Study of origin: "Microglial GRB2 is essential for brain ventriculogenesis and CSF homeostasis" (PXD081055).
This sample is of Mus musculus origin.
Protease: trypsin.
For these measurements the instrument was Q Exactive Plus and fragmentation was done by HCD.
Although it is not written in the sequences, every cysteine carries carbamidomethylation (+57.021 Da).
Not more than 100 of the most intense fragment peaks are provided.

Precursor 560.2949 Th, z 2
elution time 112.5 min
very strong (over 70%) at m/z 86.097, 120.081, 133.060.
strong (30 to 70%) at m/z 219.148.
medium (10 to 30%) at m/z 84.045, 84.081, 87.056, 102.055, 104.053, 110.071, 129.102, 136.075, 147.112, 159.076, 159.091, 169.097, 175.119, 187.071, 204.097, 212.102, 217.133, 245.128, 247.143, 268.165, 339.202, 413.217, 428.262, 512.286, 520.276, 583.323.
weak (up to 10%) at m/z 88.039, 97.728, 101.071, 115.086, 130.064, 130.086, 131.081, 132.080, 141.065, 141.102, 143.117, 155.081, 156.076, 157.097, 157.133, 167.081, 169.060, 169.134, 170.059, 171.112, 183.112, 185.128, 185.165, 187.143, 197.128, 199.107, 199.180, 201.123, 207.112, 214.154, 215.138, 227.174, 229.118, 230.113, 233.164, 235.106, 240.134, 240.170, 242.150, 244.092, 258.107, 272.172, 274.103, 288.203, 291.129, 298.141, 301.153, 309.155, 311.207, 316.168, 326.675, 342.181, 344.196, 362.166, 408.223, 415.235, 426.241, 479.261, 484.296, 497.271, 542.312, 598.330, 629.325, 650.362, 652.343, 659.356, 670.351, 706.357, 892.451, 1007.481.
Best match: FVPFPAVASAN - secure, 99%
Molecular formula: C54H78N12O14
Calculated monoisotopic mass: 1118.5760 Da
Precursor error: -0.7 ppm
Backbone bonds with an ion: 8 of 10
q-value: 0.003
Taxon: Mus musculus
Neutral mass: 1118.575 Da
Specificity: one end was not made by the enzyme
Fragment annotation: imm(N) (87.056), imm(F) (120.081), y1 (133.060), y2-NH3 (187.071), y2 (204.097), internal-ASA-H2O (212.102), a2 (219.148), internal-ASA (230.113), internal-AVA (242.150), b2 (247.143), internal-PAV (268.165), y3-NH3 (274.103), y3 (291.129), internal-PAVA (339.202), internal-PFP (342.181), b3 (344.196), y4 (362.166), internal-PFPA (413.217), internal-FPAV (415.235), internal-PAVASA (497.271), internal-PFPAV (512.286), internal-PFPAVA (583.323), y7 (629.325), b6 (659.356)